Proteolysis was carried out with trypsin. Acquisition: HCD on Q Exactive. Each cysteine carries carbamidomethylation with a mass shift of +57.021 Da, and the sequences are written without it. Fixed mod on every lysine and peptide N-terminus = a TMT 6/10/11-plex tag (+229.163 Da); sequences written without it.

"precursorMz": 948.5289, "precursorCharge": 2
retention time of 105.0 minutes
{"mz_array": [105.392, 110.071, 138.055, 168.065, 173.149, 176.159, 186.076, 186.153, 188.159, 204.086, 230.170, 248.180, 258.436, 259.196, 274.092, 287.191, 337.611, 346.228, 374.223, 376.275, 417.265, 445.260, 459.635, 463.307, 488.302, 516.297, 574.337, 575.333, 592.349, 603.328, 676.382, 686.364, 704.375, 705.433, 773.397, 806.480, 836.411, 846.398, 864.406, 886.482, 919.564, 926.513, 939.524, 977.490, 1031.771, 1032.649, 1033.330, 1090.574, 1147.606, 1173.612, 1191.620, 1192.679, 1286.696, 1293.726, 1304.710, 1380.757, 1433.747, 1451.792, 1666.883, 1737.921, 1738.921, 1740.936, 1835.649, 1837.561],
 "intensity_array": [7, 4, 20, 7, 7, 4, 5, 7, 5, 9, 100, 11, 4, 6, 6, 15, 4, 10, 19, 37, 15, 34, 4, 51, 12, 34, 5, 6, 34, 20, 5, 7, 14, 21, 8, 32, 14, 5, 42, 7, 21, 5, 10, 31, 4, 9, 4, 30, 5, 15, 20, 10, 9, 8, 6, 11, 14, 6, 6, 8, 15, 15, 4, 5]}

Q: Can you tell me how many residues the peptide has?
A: 14 residues.

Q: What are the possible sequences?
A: GSAASTCILTIESK
Probability: 99%
Not ruled out: none in contention

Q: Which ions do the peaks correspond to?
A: [(376.275, "y1"), (463.307, "y2"), (592.349, "y3"), (705.433, "y4"), (806.480, "y5"), (919.564, "y6"), (1032.649, "y7"), (1192.679, "y8"), (1293.726, "y9"), (1380.757, "y10"), (1451.792, "y11"), (287.191, "b1"), (374.223, "b2"), (445.260, "b3"), (516.297, "b4"), (603.328, "b5"), (704.375, "b6"), (864.406, "b7"), (977.490, "b8"), (1090.574, "b9"), (1191.620, "b10"), (1304.710, "b11"), (1433.747, "b12"), (574.337, "y3-H2O"), (686.364, "b6-H2O"), (846.398, "b7-H2O"), (1173.612, "b10-H2O"), (1286.696, "b11-H2O"), (259.196, "a1"), (346.228, "a2"), (417.265, "a3"), (488.302, "a4"), (575.333, "a5"), (676.382, "a6"), (836.411, "a7"), (939.524, "precursor-H2O++"), (230.170, "cleaved tag")]

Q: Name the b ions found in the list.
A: b1, b2, b3, b4, b5, b6, b7, b8, b9, b10, b11 and b12.

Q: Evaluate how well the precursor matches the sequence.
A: Calc. m/z 948.5293, error -0.4 ppm.

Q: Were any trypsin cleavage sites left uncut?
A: No.

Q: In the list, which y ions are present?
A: y1, y2, y3, y4, y5, y6, y7, y8, y9, y10 and y11.